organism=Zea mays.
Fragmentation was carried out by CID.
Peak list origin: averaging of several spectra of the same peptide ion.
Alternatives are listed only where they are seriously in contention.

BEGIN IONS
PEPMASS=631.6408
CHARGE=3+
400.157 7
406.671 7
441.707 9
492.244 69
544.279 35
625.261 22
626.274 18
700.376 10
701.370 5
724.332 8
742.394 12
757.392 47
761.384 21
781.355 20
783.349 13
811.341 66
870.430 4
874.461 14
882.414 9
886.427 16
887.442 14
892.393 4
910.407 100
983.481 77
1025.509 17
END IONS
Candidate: FDHPQWVPEGGVPNWK, 99%
Molecular formula: C90H121N23O23; Calculated mass: 1891.9006 Da; Share of listed intensity explained: 82%; Order taken from the database: F1-H3, P4-Q5, G11-V12, P13-K16
Explained peaks: {"544.279": "y(4)", "700.376": "y(6)", "757.392": "y(7)", "886.427": "y(8)", "983.481": "y(9)", "492.244": "y(9)^2", "400.157": "b(3)", "625.261": "b(5)", "811.341": "b(6)", "910.407": "b(7)", "892.393": "b(7)-H2O", "783.349": "a(6)", "882.414": "a(7)", "626.274": "b(5) M+1", "701.370": "y(6) M+1", "887.442": "y(8) M+1"}